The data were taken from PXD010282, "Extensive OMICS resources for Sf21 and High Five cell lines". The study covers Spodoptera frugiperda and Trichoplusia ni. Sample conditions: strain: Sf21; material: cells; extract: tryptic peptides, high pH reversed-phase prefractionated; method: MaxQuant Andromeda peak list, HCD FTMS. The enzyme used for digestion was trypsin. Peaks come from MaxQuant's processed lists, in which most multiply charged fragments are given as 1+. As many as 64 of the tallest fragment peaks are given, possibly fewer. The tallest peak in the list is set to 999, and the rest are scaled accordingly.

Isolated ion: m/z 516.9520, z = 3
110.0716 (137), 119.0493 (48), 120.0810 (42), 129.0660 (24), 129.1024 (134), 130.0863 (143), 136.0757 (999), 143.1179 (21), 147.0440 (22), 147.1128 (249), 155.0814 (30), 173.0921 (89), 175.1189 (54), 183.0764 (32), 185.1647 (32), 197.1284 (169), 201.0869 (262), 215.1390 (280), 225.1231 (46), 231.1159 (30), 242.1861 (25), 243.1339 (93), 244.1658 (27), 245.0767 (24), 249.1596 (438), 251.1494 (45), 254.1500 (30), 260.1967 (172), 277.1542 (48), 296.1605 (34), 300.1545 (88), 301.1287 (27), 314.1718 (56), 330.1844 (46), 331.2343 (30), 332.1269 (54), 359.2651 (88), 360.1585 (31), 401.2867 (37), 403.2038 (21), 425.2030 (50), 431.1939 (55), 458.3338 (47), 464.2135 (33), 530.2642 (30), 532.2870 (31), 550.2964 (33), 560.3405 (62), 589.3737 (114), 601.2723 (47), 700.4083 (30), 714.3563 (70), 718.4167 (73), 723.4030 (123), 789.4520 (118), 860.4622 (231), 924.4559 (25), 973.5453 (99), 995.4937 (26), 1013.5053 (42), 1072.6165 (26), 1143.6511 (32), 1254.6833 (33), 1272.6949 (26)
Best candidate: YIEAVLHYTQAIK 0.99
Molecular formula: C73H113N17O20
Precursor mass error: -0.4 ppm
Share of listed intensity explained: 72%
Bond coverage: 10 of 12
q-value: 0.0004
Residues the ladder does not order: Y1-I2, T9-Q10
Fragment ions: 147.11 is y1 +K, 260.20 is y2 +I, 331.23 is y3 +A, 560.34 is y5 +TQ, 723.40 is y6 +Y, 860.46 is y7 +H, 973.55 is y8 +L, 1072.62 is y9 +V, 1143.65 is y10 +A, 1272.69 is y11 +E, 277.15 is b2 +YI, 129.10 is y1-H2O, 130.09 is y1-NH3, 242.19 is y2-H2O, 1254.68 is y11-H2O, 249.16 is a2, 173.09 is int(EA-CO), 183.08 is int(EA-H2O), 201.09 is int(EA), 215.14 is int(IE-CO), 225.12 is int(IE-H2O), 243.13 is int(IE), 251.15 is int(LH), 296.16 is int(IEA-H2O), 300.15 is int(EAV), 301.13 is int(HY), 314.17 is int(IEA), 464.21 is int(YTQA), 110.07 is immonium H, 136.08 is immonium Y